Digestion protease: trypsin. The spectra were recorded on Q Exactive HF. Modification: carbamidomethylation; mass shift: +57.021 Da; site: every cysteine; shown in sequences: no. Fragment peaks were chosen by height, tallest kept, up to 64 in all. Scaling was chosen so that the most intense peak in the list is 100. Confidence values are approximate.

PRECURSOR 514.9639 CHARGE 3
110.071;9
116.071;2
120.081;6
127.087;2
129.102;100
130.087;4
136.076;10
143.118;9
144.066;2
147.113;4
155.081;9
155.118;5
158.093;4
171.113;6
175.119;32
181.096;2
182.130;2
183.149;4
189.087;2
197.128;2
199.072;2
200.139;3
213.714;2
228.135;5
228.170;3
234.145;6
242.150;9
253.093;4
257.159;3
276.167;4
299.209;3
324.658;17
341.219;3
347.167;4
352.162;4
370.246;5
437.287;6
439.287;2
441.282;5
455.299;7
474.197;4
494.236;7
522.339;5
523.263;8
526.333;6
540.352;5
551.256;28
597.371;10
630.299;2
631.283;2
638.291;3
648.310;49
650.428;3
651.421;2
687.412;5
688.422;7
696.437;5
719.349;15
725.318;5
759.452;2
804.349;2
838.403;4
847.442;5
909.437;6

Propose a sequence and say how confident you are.
GGLKVAAVKAPGFGDR
How sure: confident, 99%

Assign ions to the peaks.
y1+	175.12
y3+	347.17
y4+	494.24
y5+	551.26
y6+	648.31
y6++	324.66
y7+	719.35
y8+	847.44
b3+	228.14
b5+	455.30
b6+	526.33
b7+	597.37
b8+	696.44
y1-NH3+	158.09
y6-H2O+	630.30
y6-NH3+	631.28
b5-H2O+	437.29
b10-H2O++	439.29
a3+	200.14
internal-PG-CO	127.09
internal-GL-CO	143.12
internal-PG	155.08
internal-GL	171.11
internal-KV	228.17
internal-VAA	242.15
internal-GLK	299.21
internal-VAAV	341.22
internal-KVAA	370.25
internal-PGFGD	474.20
imm F	120.08